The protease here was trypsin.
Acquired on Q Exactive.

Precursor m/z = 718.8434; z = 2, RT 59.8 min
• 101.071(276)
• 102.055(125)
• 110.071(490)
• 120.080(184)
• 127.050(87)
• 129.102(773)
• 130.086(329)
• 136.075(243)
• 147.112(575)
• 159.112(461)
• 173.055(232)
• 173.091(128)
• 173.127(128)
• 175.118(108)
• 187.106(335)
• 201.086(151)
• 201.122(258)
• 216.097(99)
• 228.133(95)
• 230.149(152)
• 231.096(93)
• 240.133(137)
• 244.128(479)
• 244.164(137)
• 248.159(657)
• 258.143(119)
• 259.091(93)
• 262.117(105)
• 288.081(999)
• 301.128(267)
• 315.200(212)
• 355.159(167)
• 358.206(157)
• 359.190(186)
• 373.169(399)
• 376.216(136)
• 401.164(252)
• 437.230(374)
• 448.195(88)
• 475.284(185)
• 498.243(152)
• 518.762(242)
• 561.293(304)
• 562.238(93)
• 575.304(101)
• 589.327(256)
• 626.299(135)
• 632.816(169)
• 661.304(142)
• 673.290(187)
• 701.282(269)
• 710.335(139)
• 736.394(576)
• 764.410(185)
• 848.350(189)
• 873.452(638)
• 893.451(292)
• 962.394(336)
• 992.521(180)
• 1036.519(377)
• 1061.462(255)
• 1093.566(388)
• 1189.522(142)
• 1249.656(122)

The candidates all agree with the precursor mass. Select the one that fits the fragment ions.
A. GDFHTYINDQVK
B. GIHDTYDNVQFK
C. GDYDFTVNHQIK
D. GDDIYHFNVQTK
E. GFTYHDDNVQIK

D - GDDIYHFNVQTK.

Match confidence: secure
Matched peaks:
y1: 147.112
y2: 248.159
y3: 376.216
y4: 475.284
y5: 589.327
y6: 736.394
y7: 873.452
y7²⁺: 437.230
y8: 1036.519
y8²⁺: 518.762
y9²⁺: 575.304
y10²⁺: 632.816
b2: 173.055
b3: 288.081
b4: 401.164
b6: 701.282
b7: 848.350
b8: 962.394
b9: 1061.462
b10: 1189.522
y1-H2O: 129.102
y1-NH3: 130.086
y2-H2O: 230.149
y3-H2O: 358.206
y3-NH3: 359.190
a4: 373.169
a6: 673.290
int. VQ: 228.133
int. FN: 262.117
int. YH: 301.128
int. YHF: 448.195
int. HFNV: 498.243
int. YHFN: 562.238
Imm-Q: 101.071
Imm-H: 110.071
Imm-F: 120.080
Imm-Y: 136.075